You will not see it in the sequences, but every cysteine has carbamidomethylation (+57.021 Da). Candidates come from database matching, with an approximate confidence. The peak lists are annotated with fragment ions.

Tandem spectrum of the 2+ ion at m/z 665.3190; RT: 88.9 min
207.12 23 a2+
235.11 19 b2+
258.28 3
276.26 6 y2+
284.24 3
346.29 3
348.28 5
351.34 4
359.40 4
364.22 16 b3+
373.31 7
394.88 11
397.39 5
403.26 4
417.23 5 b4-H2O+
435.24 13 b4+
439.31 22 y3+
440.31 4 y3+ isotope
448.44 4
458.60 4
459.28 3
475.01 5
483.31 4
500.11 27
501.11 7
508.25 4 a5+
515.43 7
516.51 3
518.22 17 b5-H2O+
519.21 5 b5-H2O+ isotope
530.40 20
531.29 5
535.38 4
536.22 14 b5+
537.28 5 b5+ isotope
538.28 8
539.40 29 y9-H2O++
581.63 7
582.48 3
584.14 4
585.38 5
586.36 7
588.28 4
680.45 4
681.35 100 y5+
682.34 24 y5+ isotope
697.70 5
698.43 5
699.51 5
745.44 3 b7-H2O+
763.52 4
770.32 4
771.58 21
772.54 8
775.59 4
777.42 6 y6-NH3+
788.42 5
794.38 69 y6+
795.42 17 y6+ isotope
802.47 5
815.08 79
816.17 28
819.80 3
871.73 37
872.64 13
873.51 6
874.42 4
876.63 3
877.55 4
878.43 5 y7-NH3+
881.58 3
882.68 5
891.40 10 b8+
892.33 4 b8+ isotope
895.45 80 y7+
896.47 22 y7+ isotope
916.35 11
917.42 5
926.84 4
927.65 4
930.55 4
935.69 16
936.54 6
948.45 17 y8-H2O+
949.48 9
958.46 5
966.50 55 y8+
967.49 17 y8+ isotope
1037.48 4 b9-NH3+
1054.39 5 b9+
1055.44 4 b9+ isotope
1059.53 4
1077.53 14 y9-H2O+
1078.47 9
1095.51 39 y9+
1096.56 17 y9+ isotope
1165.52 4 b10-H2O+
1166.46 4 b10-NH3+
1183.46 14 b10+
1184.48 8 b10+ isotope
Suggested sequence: SFEATLNQYEK, probability 0.99
PTMs: none
Calculated mass: 1328.6248 Da
Precursor mass error: -1.1 ppm
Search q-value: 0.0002
Source protein: Uncharacterized protein (B9G79_09905, A0A1Z3N8R1)
Precursor neutral mass: 1328.623 Da

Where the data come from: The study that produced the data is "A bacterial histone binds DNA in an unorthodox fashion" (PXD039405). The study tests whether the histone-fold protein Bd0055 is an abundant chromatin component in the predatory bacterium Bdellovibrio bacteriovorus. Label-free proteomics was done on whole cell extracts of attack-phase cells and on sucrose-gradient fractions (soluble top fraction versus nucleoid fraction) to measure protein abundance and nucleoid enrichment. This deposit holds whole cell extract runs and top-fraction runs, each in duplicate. Recorded for this sample: organism: Bdellovibrio bacteriovorus; material: cells; extract: sucrose gradient top fraction (soluble cytosolic proteins); method: LTQ Orbitrap Velos, CID, 120 min stepped gradient. The proteins were cleaved with trypsin. Fragment ions were generated by CID. Fragment tolerance: 0.5 m/z.